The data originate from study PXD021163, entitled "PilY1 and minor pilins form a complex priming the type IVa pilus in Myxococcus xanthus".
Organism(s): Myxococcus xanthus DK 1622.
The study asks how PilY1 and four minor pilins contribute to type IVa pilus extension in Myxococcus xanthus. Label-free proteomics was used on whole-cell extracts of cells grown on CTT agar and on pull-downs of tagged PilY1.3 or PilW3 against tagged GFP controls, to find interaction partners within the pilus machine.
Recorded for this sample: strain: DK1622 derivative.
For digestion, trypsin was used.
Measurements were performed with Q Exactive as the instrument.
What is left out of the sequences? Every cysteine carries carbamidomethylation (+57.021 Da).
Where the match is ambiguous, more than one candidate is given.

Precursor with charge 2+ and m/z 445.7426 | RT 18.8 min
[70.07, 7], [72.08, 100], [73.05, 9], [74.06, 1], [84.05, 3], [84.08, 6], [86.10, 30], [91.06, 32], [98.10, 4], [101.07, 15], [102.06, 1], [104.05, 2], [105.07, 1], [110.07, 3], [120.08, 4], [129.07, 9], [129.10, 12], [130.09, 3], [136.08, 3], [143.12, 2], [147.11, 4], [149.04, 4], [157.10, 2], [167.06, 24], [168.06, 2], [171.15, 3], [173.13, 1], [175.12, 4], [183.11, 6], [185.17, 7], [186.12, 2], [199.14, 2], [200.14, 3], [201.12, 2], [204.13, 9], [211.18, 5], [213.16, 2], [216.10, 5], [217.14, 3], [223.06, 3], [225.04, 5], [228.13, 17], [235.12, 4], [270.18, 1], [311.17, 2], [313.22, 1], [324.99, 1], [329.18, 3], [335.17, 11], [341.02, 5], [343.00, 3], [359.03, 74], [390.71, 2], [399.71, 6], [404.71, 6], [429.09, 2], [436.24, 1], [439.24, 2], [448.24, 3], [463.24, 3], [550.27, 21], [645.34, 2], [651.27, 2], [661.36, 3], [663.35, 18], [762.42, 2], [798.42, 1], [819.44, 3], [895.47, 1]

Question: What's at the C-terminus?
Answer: Lysine (K).

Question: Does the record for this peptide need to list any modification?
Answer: No, nothing to report.

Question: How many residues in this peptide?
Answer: Its length is 9 residues.

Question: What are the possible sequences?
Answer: AGVLSQMGK (very high)

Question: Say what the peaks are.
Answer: 72.08 V immonium | 84.05 Q-17 immonium | 84.08 K-17 immonium | 86.10 L/I immonium | 101.07 a_2 | 104.05 M immonium | 129.07 b_2 | 129.10 y_1-18 | 130.09 y_1-17 | 147.11 y_1 | 157.10 internal GV | 173.13 internal LS-28 | 183.11 internal LS-18 | 185.17 internal VL-28 | 186.12 y_2-18 | 200.14 a_3 | 201.12 internal LS | 204.13 y_2 | 213.16 internal VL | 216.10 internal SQ | 228.13 b_3 | 270.18 internal GVL | 311.17 internal LSQ-18 | 329.18 internal LSQ | 335.17 y_3 | 463.24 y_4 | 550.27 y_5 | 645.34 y_6-18 | 663.35 y_6 | 762.42 y_7 | 819.44 y_8

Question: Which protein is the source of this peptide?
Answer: DUF2911 domain-containing protein (MXAN_6196, Q1CZ46), residues 239 to 247.